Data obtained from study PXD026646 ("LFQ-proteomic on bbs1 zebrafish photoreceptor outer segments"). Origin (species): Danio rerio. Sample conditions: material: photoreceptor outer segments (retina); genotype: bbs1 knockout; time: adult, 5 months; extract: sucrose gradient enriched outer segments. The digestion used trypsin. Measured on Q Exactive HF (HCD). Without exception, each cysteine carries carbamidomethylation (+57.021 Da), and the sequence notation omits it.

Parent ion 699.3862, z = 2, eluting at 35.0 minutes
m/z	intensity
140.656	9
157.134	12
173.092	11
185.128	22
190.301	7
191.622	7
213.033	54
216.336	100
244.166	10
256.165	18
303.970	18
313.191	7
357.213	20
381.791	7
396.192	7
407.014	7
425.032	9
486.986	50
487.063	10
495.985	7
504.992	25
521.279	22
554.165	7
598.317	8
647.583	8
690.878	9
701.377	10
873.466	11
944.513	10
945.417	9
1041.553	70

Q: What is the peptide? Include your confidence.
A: {"ALATPAATTGPTTPK": "secure"}

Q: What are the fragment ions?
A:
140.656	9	n/a
157.134	12	a2
173.092	11	n/a
185.128	22	b2
190.301	7	n/a
191.622	7	n/a
213.033	54	n/a
216.336	100	n/a
244.166	10	y2
256.165	18	b3
303.970	18	n/a
313.191	7	n/a
357.213	20	b4
381.791	7	n/a
396.192	7	n/a
407.014	7	n/a
425.032	9	n/a
486.986	50	n/a
487.063	10	n/a
495.985	7	n/a
504.992	25	n/a
521.279	22	y11^2+
554.165	7	n/a
598.317	8	y13-H2O^2+
647.583	8	n/a
690.878	9	precursor-NH3^2+
701.377	10	y7
873.466	11	y9
944.513	10	y10
945.417	9	n/a
1041.553	70	y11

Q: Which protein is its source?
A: Rhodopsin-sensitive cGMP 3',5'-cyclic phosphodiesterase subunit gamma (pde6hb, Q6P936), residues 10 to 24.

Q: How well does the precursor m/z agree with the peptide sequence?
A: The computed m/z is 699.3854; the error is therefore +1.2 ppm.